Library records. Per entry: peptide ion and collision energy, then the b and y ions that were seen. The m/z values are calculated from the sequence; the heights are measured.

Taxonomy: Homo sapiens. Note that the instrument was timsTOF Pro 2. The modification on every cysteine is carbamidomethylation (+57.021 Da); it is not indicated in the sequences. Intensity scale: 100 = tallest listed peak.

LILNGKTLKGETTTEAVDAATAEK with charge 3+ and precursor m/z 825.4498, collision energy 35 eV
340.259;32 "b(3)"
347.193;87 "y(3)"
448.240;6 "y(4)"
454.302;36 "b(4)"
511.324;41 "b(5)"
519.277;82 "y(5)"
584.358;73 "b(11)++"
590.314;42 "y(6)"
634.882;56 "b(12)++"
654.320;21 "y(13)++"
685.406;41 "b(13)++"
705.341;100 "y(7)"
735.930;37 "b(14)++"
740.466;19 "b(7)"
747.352;36 "y(15)++"
800.451;67 "b(15)++"
804.410;30 "y(8)"
811.399;68 "y(16)++"
835.970;54 "b(16)++"
853.551;38 "b(8)"
875.447;100 "y(9)"
885.504;56 "b(17)++"
918.465;46 "y(18)++"
943.017;37 "b(18)++"
978.536;27 "b(19)++"
981.646;30 "b(9)"
982.513;35 "y(19)++"
1004.490;33 "y(10)"
1011.023;44 "y(20)++"
1064.578;36 "b(21)++"
1068.045;43 "y(21)++"
1100.097;56 "b(22)++"
1105.537;58 "y(11)"
1124.587;49 "y(22)++"
1164.618;42 "b(23)++"
1167.710;32 "b(11)"
1206.585;15 "y(12)"
1307.633;32 "y(13)"

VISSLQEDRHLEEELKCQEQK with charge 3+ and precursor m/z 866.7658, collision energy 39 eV
404.214;49 "y(3)"
500.308;62 "b(5)"
583.302;52 "b(10)++"
596.287;78 "y(9)++"
628.366;27 "b(6)"
639.844;79 "b(11)++"
692.303;91 "y(5)"
704.365;50 "b(12)++"
717.351;44 "y(11)++"
768.886;51 "b(13)++"
820.398;100 "y(6)"
833.408;45 "b(14)++"
863.931;51 "y(13)++"
872.436;18 "b(8)"
889.950;57 "b(15)++"
921.444;41 "y(14)++"
933.482;44 "y(7)"
953.997;15 "b(16)++"
1028.537;57 "b(9)"
1034.012;34 "b(17)++"
1049.995;55 "y(16)++"
1062.525;34 "y(8)"
1098.042;34 "b(18)++"
1106.537;45 "y(17)++"
1150.053;35 "y(18)++"
1162.563;43 "b(19)++"
1191.567;43 "y(9)"
1193.569;64 "y(19)++"
1226.592;38 "b(20)++"
1250.111;24 "y(20)++"
1278.680;24 "b(11)"
1320.610;46 "y(10)"
1407.723;6 "b(12)"

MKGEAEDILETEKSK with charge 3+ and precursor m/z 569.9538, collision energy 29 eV
234.145;12 "y(2)"
260.143;22 "b(2)"
381.160;11 "b(7)++"
417.732;21 "y(7)++"
437.702;18 "b(8)++"
446.207;19 "b(4)"
491.282;52 "y(4)"
494.244;19 "b(9)++"
517.244;8 "b(5)"
592.330;100 "y(5)"
596.309;35 "y(10)++"
631.827;16 "y(11)++"
646.286;24 "b(6)"
696.349;28 "y(12)++"
721.373;91 "y(6)"
724.859;66 "y(13)++"
761.313;15 "b(7)"
788.907;3 "y(14)++"
834.457;71 "y(7)"
874.398;39 "b(8)"
947.541;13 "y(8)"
987.482;16 "b(9)"
1062.568;17 "y(9)"